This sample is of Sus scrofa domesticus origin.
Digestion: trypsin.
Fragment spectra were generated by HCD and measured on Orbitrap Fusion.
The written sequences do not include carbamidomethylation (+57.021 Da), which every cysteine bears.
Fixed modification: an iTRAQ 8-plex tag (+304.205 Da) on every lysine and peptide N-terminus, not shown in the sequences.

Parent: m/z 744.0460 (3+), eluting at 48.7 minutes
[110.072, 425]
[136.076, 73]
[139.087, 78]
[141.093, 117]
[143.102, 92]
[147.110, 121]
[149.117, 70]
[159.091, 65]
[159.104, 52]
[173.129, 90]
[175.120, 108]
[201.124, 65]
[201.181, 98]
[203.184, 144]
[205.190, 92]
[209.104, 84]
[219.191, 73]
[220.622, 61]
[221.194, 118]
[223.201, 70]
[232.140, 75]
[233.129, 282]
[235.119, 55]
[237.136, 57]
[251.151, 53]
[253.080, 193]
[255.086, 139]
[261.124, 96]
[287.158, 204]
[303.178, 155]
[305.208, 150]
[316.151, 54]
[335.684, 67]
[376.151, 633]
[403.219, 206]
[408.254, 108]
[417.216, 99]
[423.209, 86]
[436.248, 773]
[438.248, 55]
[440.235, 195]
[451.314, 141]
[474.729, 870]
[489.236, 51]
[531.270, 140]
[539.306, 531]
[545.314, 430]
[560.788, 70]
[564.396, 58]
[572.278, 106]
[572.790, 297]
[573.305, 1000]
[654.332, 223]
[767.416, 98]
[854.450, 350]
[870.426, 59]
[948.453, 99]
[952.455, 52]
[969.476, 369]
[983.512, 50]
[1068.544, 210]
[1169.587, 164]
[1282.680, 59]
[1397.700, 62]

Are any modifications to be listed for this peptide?
No modification to report.

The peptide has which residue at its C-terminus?
It is arginine (R).

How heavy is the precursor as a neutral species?
Using (m/z − 1.00728) × 3, the mass is 2229.116 Da.

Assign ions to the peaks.
175.120: y1 +R
232.140: y2 +G
303.178: y3 +A
440.235: y4 +H
220.622: y4^2+
539.306: y5 +V
654.332: y6 +D
767.416: y7 +L
854.450: y8 +S
969.476: y9 +D
1068.544: y10 +V
1169.587: y11 +T
1282.680: y12 +L
1397.700: y13 +D
436.248: b1 +M
573.305: b2 +H
287.158: b2^2+
335.684: b3^2+ +P
417.216: b4^2+ +Y
948.453: b5 +D
474.729: b5^2+
531.270: b6^2+ +L
423.209: y4-NH3
952.455: y9-NH3
572.790: b7-H2O^2+
408.254: a1
545.314: a2
173.129: TV-CO internal
201.124: TV internal
209.104: HA internal
233.129: PY-CO internal
235.119: HP internal
237.136: VH internal
261.124: PY internal
316.151: TVD internal
376.151: PYD internal
489.236: PYDL internal
110.072: imm(H)
136.076: imm(Y)

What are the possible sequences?
MHPYDLTVDSLDVHAGR - 0.99

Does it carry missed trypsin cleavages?
Missed sites: 0.

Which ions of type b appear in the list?
b1, b2, b3, b4, b5 and b6.